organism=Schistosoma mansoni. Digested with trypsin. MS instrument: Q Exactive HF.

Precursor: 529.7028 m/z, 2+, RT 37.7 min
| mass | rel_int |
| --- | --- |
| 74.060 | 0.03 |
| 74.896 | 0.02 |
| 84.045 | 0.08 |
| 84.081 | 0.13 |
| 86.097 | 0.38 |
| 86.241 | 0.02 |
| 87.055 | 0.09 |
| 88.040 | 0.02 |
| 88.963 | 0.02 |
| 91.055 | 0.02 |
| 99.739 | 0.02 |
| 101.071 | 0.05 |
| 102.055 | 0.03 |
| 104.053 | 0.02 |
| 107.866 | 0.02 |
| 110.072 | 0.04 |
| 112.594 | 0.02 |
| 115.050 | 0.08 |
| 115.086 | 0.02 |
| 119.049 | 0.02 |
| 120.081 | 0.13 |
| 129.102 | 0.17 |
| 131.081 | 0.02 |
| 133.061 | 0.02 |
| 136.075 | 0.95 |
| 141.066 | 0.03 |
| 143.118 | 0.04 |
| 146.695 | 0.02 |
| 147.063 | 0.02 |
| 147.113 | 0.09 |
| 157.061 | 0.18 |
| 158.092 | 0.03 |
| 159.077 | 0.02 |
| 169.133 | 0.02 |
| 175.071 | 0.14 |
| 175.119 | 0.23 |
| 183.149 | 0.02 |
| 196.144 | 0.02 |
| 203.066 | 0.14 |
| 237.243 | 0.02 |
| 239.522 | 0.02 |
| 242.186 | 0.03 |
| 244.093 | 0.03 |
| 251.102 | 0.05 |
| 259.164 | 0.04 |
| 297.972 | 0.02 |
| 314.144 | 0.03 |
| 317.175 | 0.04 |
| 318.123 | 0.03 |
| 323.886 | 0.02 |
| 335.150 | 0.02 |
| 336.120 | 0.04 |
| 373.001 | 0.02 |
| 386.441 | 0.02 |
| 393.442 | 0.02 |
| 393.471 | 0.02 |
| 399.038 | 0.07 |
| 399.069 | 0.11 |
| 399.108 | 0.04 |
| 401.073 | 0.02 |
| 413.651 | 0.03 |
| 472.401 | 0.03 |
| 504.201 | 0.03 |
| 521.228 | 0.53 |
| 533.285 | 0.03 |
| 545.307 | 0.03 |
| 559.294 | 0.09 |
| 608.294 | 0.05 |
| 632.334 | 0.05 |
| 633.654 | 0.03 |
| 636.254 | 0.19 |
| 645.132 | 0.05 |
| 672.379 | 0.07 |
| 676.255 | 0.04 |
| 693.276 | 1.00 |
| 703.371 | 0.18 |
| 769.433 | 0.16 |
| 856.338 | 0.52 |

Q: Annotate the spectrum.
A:
175.12 y1 +R
335.15 y2 +C[+57.0215]
521.23 y3 +W
636.25 y4 +D
693.28 y5 +G
856.34 y6 +Y
203.07 b2 +SD
158.09 y1-NH3
318.12 y2-NH3
504.20 y3-NH3
676.26 y5-NH3
175.07 a2
336.12 int. DYG
88.04 immonium D
136.08 immonium Y

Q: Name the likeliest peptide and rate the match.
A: {"SDYGDWC[+57.0215]R": 0.99}

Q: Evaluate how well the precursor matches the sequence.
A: -1.2 ppm, based on a calculated m/z of 529.7034.

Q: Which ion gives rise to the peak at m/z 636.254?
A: The peak at m/z 636.254 is assigned to y4, which represents the last 4 residues (DWCR), charge 1+.